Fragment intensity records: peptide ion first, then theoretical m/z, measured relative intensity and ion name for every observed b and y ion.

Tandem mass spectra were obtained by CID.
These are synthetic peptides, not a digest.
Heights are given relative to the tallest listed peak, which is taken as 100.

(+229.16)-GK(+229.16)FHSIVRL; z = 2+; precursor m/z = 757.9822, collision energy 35
288.203 = 2 <y2+>
387.271 = 3 <y3+>
464.792 = 6 <b4++>
500.355 = 4 <y4+>
508.308 = 17 <b5++>
564.850 = 27 <b6++>
587.388 = 12 <y5+>
614.384 = 44 <b7++>
644.450 = 11 <b2+>
692.435 = 100 <b8++>
724.446 = 12 <y6+>
791.518 = 8 <b3+>
871.515 = 8 <y7+>
928.577 = 12 <b4+>
1015.609 = 6 <b5+>
1128.693 = 5 <b6+>
1227.761 = 8 <b7+>
1228.773 = 6 <y8+>

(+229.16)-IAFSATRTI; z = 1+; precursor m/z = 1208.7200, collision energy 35
343.254 = 8 <b1+>
389.251 = 3 <y3+>
414.291 = 18 <b2+>
490.298 = 3 <y4+>
561.336 = 47 <y5+>
648.367 = 48 <y6+>
719.429 = 52 <b5+>
795.436 = 11 <y7+>
820.477 = 45 <b6+>
866.473 = 12 <y8+>
976.578 = 100 <b7+>
1077.625 = 50 <b8+>

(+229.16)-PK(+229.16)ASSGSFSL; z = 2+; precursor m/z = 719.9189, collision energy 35
465.295 = 11 <b5++>
493.805 = 15 <b6++>
537.321 = 73 <b7++>
597.288 = 64 <y6+>
610.856 = 87 <b8++>
654.372 = 100 <b9++>
684.481 = 11 <b2+>
755.518 = 8 <b3+>
842.550 = 4 <b4+>
929.582 = 3 <b5+>
986.604 = 4 <b6+>
1073.635 = 8 <b7+>
1112.615 = 2 <y9+>
1220.704 = 3 <b8+>

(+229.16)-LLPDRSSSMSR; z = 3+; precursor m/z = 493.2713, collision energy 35
175.119 = 5 <y1+>
262.151 = 2 <y2+>
343.254 = 11 <b1+>
393.191 = 4 <y3+>
405.698 = 100 <y7++>
412.763 = 15 <b5++>
456.338 = 29 <b2+>
463.211 = 3 <y8++>
480.223 = 8 <y4+>
511.738 = 5 <y9++>
543.311 = 7 <b8++>
553.391 = 1 <b3+>
567.255 = 9 <y5+>
568.280 = 11 <y10++>
608.831 = 16 <b9++>
652.348 = 25 <b10++>
654.288 = 18 <y6+>
668.418 = 42 <b4+>

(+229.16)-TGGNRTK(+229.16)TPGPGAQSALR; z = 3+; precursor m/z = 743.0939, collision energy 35
287.669 = 2 <y5++>
288.203 = 2 <y2+>
331.218 = 6 <b1+>
358.206 = 8 <b5++>
359.240 = 2 <y3+>
388.239 = 2 <b2+>
400.225 = 4 <y8++>
408.730 = 2 <b6++>
428.735 = 4 <y9++>
445.261 = 2 <b3+>
446.272 = 4 <y4+>
477.262 = 4 <y10++>
559.304 = 4 <b4+>
574.331 = 6 <y5+>
587.359 = 18 <b7++>
637.883 = 22 <b8++>
645.368 = 4 <y6+>
686.409 = 10 <b9++>
702.389 = 12 <y7+>
706.415 = 20 <y12++>
714.920 = 18 <b10++>
715.405 = 22 <b5+>
756.938 = 12 <y13++>
791.957 = 8 <b12++>
799.442 = 14 <y8+>
816.453 = 4 <b6+>
827.475 = 8 <b13++>
834.989 = 6 <y14++>
856.464 = 12 <y9+>
891.505 = 27 <b14++>
892.010 = 6 <y15++>
920.521 = 8 <y16++>
935.021 = 33 <b15++>
949.032 = 51 <y17++>
953.516 = 65 <y10+>
970.539 = 57 <b16++>
1027.081 = 100 <b17++>
1054.564 = 10 <y11+>
1274.758 = 4 <b8+>
1411.822 = 4 <y12+>

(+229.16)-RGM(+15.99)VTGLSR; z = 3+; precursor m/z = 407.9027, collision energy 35
175.119 = 27 <y1+>
375.235 = 18 <y3+>
386.271 = 36 <b1+>
390.208 = 100 <y7++>
395.726 = 27 <b5++>
432.257 = 27 <y4+>
480.779 = 27 <b7++>
524.295 = 27 <b8++>
533.304 = 36 <y5+>

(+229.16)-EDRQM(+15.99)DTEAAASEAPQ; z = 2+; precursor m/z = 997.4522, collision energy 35
359.213 = 2 <b1+>
474.240 = 8 <b2+>
531.241 = 1 <y5+>
625.780 = 2 <b8++>
630.341 = 1 <b3+>
661.298 = 3 <b9++>
696.817 = 8 <b10++>
732.335 = 13 <b11++>
744.352 = 5 <y8+>
758.399 = 1 <b4+>
775.851 = 8 <b12++>
840.373 = 47 <b13++>
875.891 = 100 <b14++>
905.435 = 2 <b5+>
924.418 = 7 <b15++>
974.443 = 4 <y10+>
1020.462 = 13 <b6+>
1250.552 = 6 <b8+>
1321.589 = 4 <b9+>
1392.626 = 5 <b10+>
1463.663 = 4 <b11+>
1520.665 = 4 <y14+>
1550.695 = 1 <b12+>
1635.692 = 1 <y15+>
1679.738 = 3 <b13+>
1750.775 = 10 <b14+>

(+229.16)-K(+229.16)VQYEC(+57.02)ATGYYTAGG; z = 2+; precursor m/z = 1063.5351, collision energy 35
468.209 = 3 <y5+>
587.428 = 8 <b1+>
669.368 = 14 <b7++>
686.497 = 6 <b2+>
719.892 = 27 <b8++>
748.403 = 52 <b9++>
789.341 = 2 <y8+>
814.555 = 14 <b3+>
829.934 = 76 <b10++>
860.378 = 2 <y9+>
911.466 = 100 <b11++>
961.990 = 88 <b12++>
977.618 = 9 <b4+>
997.508 = 51 <b13++>
1020.409 = 3 <y10+>
1026.019 = 43 <b14++>
1106.661 = 17 <b5+>
1266.692 = 7 <b6+>
1312.515 = 1 <y12+>
1337.729 = 17 <b7+>
1438.776 = 14 <b8+>
1440.574 = 2 <y13+>
1495.798 = 7 <b9+>
1658.861 = 12 <b10+>
1821.925 = 3 <b11+>

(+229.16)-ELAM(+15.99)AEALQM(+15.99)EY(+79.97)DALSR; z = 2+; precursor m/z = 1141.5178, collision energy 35
359.213 = 23 <b1+>
375.235 = 8 <y3+>
446.272 = 84 <y4+>
472.297 = 35 <b2+>
540.707 = 1 <y8++>
543.334 = 52 <b3+>
561.299 = 12 <y5+>
604.736 = 2 <y9++>
661.278 = 2 <y10++>
690.369 = 31 <b4+>
696.797 = 3 <y11++>
761.406 = 32 <b5+>
796.837 = 4 <y13++>
804.329 = 28 <y6+>
870.354 = 7 <y14++>
890.449 = 78 <b6+>
905.873 = 4 <y15++>
933.371 = 26 <y7+>
961.486 = 69 <b7+>
962.415 = 22 <y16++>
1074.570 = 100 <b8+>
1080.407 = 47 <y8+>
1202.629 = 52 <b9+>
1208.465 = 4 <y9+>
1321.549 = 42 <y10+>
1349.664 = 14 <b10+>
1392.587 = 60 <y11+>
1478.707 = 14 <b11+>
1521.629 = 18 <y12+>
1592.666 = 30 <y13+>
1721.736 = 16 <b12+>
1739.702 = 22 <y14+>
1810.739 = 14 <y15+>
1836.763 = 48 <b13+>
1907.801 = 11 <b14+>
1923.823 = 14 <y16+>

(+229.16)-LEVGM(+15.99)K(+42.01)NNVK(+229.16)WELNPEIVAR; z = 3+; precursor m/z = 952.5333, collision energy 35
294.179 = 1 <y5++>
342.706 = 3 <y6++>
343.254 = 32 <b1+>
345.224 = 13 <y3+>
399.727 = 6 <y7++>
456.269 = 5 <y8++>
458.309 = 42 <y4+>
472.297 = 57 <b2+>
473.267 = 30 <b6++>
520.790 = 2 <y9++>
530.289 = 7 <b7++>
571.365 = 47 <b3+>
587.351 = 12 <y5+>
613.830 = 5 <y10++>
628.387 = 22 <b4+>
636.845 = 13 <b9++>
684.404 = 76 <y6+>
775.422 = 23 <b5+>
792.459 = 65 <y11++>
798.447 = 50 <y7+>
815.474 = 85 <b10++>
841.993 = 27 <y12++>
899.015 = 33 <y13++>
908.513 = 72 <b11++>
911.531 = 79 <y8+>
956.036 = 16 <y14++>
973.034 = 34 <b12++>
1029.577 = 40 <b13++>
1040.573 = 70 <y9+>
1059.571 = 13 <b7+>
1086.598 = 97 <b14++>
1114.607 = 14 <y16++>
1135.124 = 10 <b15++>
1143.117 = 29 <y17++>
1173.614 = 22 <b8+>
1192.651 = 63 <y18++>
1199.646 = 52 <b16++>
1226.653 = 100 <y10+>
1256.188 = 15 <b17++>
1257.173 = 58 <y19++>
1272.682 = 23 <b9+>
1305.722 = 23 <b18++>
1341.240 = 46 <b19++>
1583.911 = 18 <y11+>
1629.940 = 2 <b10+>
1682.979 = 5 <y12+>
1816.019 = 3 <b11+>
1911.065 = 3 <y14+>

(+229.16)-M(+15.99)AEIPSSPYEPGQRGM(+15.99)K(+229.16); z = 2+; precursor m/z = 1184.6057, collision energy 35
577.285 = 20 <b3+>
690.369 = 60 <b4+>
1018.567 = 100 <y7+>
1350.645 = 80 <b10+>
1407.725 = 20 <y10+>
1678.842 = 100 <y13+>

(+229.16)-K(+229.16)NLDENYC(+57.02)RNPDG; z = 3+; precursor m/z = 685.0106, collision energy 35
288.119 = 6 <y3+>
294.218 = 3 <b1++>
351.239 = 10 <b2++>
407.781 = 10 <b3++>
465.295 = 100 <b4++>
529.816 = 16 <b5++>
558.263 = 3 <y5+>
587.428 = 35 <b1+>
668.369 = 16 <b7++>
718.294 = 10 <y6+>
748.384 = 16 <b8++>
826.435 = 13 <b9++>
881.357 = 10 <y7+>
883.456 = 19 <b10++>
929.582 = 3 <b4+>
995.400 = 13 <y8+>
1124.443 = 29 <y9+>
1239.469 = 6 <y10+>